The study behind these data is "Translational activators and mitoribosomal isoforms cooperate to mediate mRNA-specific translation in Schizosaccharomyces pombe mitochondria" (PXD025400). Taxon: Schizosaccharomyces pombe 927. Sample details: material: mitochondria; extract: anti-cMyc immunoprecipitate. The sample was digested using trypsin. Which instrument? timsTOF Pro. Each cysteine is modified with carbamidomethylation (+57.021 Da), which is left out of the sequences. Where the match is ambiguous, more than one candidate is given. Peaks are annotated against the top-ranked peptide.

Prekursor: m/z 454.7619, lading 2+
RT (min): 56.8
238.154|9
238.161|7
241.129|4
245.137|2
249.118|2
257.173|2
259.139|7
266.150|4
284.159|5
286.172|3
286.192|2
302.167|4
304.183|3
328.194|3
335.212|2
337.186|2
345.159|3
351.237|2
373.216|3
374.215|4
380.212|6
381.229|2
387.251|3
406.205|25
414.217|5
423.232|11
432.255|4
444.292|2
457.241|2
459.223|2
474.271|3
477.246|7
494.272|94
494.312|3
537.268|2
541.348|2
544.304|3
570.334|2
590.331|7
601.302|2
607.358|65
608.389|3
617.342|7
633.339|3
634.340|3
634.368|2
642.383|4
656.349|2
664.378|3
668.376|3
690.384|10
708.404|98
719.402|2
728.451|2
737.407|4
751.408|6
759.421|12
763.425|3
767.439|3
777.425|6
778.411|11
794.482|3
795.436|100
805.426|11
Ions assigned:
259.139 y2-NH3
284.159 b3-H2O
302.167 b3
304.183 y5^2
406.205 y3-NH3
423.232 y3
477.246 y4-NH3
494.272 y4
590.331 y5-NH3
607.358 y5
690.384 y6-H2O
708.404 y6
777.425 y7-H2O
778.411 y7-NH3
795.436 y7
Call: LSTLAFTR (confidence 0.99)
Modifications: none
Mass error: -3.8 ppm
Intensity explained: 72%
Bonds covered: 5 of 7
From protein: Probable NAD-specific glutamate dehydrogenase (gdh2, Q9USN5)
Location: 460-467
Observed mass: 907.509 Da
Order not fixed by the main ion series: F6-R8